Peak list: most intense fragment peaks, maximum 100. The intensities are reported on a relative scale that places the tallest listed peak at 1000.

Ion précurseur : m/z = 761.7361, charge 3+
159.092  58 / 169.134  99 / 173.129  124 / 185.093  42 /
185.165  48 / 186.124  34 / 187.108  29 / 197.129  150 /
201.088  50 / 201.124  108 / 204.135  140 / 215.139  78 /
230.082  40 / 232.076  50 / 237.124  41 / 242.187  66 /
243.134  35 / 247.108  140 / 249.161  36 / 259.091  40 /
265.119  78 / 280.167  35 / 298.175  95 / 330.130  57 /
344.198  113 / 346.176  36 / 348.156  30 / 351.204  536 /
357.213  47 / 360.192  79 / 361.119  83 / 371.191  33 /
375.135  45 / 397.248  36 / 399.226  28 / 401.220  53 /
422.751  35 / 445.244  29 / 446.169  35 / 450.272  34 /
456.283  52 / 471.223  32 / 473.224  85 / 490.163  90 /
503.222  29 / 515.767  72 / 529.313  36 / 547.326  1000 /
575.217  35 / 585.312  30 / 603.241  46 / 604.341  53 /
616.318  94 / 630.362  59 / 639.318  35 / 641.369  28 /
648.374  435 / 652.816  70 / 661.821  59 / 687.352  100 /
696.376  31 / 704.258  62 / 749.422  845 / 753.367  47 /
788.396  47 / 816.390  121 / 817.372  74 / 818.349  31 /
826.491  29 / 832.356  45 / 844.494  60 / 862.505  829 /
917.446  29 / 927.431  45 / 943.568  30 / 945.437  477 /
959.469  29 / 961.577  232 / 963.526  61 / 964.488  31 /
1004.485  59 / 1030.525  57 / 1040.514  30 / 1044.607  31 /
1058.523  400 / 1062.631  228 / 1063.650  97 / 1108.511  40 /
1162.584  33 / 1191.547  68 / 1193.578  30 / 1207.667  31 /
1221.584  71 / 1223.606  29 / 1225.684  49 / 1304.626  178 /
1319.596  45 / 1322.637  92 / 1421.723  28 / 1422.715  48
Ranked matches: {"LKDVC[Carbamidomethyl]AEEIYTVLTTPVFGK": "very strong"}
Elemental formula: C104H167N23O32S; Backbone bonds with an ion: 17 of 19; Protein match: Sterol 14-alpha demethylase CYP51A (CYP51B, I1RBR4); Precursor neutral mass: 2282.186 Da
Fragment ions: 169.134: PV-CO internal, 173.129: TV-CO internal, 186.124: y2-H2O, 187.108: y2-NH3, 197.129: PV internal, 201.088: AE internal, 201.124: TV internal, 204.135: y2, 215.139: LT internal, 232.076: C[Carbamidomethyl]A internal, 237.124: YT-CO internal, 242.187: b2, 243.134: EI internal, 247.108: YT-H2O internal, 259.091: EE internal, 265.119: YT internal, 280.167: TPV-H2O internal, 298.175: TPV internal, 330.130: AEE internal, 344.198: PVF internal, 351.204: y3, 357.213: b3, 361.119: C[Carbamidomethyl]AE internal, 375.135: DVC[Carbamidomethyl] internal, 399.226: TTPV internal, 401.220: PVFG internal, 422.751: y8-H2O^2, 445.244: TPVF internal, 446.169: DVC[Carbamidomethyl]A internal, 450.272: y4, 456.283: b4, 473.224: b8^2, 490.163: C[Carbamidomethyl]AEE internal, 547.326: y5, 604.341: y11-H2O^2, 616.318: b5, 630.362: y6-H2O, 648.374: y6, 652.816: b11-H2O^2, 661.821: b11^2, 687.352: b6, 749.422: y7, 788.396: a7, 816.390: b7, 844.494: y8-H2O, 862.505: y8, 917.446: a8, 927.431: b8-H2O, 943.568: y9-H2O, 945.437: b8, 961.577: y9, 1030.525: a9, 1040.514: b9-H2O, 1044.607: y10-H2O, 1058.523: b9, 1062.631: y10, 1207.667: y11-H2O, 1221.584: b10, 1225.684: y11, 1304.626: b11-H2O, 1322.637: b11

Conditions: Sample species: Fusarium graminearum. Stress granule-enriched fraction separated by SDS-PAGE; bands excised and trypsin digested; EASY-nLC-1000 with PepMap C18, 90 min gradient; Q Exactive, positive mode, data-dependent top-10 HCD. Experimental condition: extract: stress granule-enriched fraction. Digested with trypsin. Analysis was carried out on Q Exactive.